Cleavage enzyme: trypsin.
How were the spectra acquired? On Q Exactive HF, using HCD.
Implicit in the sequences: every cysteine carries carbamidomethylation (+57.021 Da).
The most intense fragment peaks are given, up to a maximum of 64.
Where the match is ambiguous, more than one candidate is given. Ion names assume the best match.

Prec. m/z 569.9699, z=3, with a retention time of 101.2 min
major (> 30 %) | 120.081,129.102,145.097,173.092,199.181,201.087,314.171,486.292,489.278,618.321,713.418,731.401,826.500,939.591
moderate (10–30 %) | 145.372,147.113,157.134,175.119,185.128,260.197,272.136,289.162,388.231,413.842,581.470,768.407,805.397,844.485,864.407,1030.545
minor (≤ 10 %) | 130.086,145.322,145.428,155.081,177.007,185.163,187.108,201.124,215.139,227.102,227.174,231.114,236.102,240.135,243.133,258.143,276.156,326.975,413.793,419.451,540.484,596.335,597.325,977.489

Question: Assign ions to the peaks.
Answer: 175.12 [y1], 289.16 [y2], 388.23 [y3], 489.28 [y4], 618.32 [y5], 731.40 [y6], 844.49 [y7], 1030.55 [y9], 768.41 [y13^2+], 173.09 [b2], 864.41 [b8], 977.49 [b9], 272.14 [y2-NH3], 155.08 [b2-H2O], 145.10 [a2], 157.13 [internal AL-CO], 185.13 [internal AL], 199.18 [internal LL-CO], 201.12 [internal TV], 215.14 [internal LE-CO], 227.17 [internal LL], 240.14 [internal EK-H2O], 243.13 [internal LE], 258.14 [internal EK], 120.08 [immonium F]

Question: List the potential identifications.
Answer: {"TAFTEKDALLETVNR": "99%"}

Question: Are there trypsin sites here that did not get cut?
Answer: 1 found, after K6.

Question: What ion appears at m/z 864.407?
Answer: Ion: b8. m/z: 864.407. Corresponds to the first 8 residues (TAFTEKDA), charge 1+.

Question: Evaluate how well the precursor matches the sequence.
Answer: The error is +2.3 ppm relative to the theoretical m/z of 569.9686.

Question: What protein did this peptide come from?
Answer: GRIP and coiled-coil domain-containing protein 2 (GCC2, Q8IWJ2), residues 525 to 539.